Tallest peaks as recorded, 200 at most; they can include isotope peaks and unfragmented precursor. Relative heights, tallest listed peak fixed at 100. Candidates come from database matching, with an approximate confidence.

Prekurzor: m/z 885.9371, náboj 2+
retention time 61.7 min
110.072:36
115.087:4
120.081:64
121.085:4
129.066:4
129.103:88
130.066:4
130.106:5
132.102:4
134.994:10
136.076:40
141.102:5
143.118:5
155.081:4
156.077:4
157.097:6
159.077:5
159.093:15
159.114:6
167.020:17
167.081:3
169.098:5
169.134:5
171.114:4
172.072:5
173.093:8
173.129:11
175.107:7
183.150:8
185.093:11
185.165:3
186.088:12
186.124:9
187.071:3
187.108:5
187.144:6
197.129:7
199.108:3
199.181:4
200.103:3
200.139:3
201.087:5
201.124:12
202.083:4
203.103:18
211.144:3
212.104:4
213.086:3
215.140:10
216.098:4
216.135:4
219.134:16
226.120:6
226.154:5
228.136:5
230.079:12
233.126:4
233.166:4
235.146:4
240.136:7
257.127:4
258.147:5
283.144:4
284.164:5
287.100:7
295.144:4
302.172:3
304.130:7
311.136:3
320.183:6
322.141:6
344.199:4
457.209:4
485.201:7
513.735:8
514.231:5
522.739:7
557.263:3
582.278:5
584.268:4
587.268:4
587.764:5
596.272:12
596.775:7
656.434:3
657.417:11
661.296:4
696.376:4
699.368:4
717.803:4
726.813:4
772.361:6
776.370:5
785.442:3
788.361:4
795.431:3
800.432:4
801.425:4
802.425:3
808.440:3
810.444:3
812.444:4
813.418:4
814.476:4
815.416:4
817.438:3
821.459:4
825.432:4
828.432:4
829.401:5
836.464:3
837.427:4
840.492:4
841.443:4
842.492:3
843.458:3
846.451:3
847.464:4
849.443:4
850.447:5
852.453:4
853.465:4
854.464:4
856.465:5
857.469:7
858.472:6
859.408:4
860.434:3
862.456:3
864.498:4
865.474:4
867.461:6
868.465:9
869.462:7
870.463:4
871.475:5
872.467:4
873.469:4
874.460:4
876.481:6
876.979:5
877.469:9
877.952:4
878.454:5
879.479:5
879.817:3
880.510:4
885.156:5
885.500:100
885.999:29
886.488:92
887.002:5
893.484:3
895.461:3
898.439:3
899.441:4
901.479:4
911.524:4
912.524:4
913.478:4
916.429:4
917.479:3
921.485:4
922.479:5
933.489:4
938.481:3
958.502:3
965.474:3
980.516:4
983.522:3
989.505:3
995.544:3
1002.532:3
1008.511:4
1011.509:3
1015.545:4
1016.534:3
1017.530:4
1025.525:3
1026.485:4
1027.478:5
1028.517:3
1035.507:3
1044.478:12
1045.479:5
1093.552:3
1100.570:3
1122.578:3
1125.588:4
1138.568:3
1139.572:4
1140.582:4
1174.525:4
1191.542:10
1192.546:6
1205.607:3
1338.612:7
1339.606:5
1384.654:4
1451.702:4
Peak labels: y2 +TV at 219.134, y3 +T at 320.183, b2 +AN at 186.088, b3 +A at 257.127, b6 +GKD at 557.263, b8 +TN at 772.361, b10 +GS at 916.429, b11 +Q at 1044.478, b11²⁺ at 522.739, b12 +F at 1191.542, b12²⁺ at 596.272, b13 +F at 1338.612, b14 +I at 1451.702, y2-H2O at 201.124, y3-H2O at 302.172, b11-H2O²⁺ at 513.735, b12-NH3 at 1174.525, b12-H2O²⁺ at 587.268, b12-NH3²⁺ at 587.764, b13-NH3²⁺ at 661.296, immonium F at 120.081, immonium F 13C at 121.085, b12²⁺ 13C at 596.775, b11 13C at 1045.479, b12 13C at 1192.546, b13 13C at 1339.606
Call: ANAGKDTNGSQFFITTV - confident
Chemical formula: C77H119N21O27 | Calculated monoisotopic mass: 1769.8584 Da | Precursor error: +0.7 ppm | Bonds covered: 10 of 16 | Order not shown by the fragments: A1-N2, G4-D6, T7-N8, G9-S10, T16-V17

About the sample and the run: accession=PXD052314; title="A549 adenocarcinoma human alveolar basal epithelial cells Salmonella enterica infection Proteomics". Organisms in this study: Escherichia coli and Homo sapiens. Digestion protocol: none (no protease). Instrument: Orbitrap Exploris 480 (fragmentation by HCD).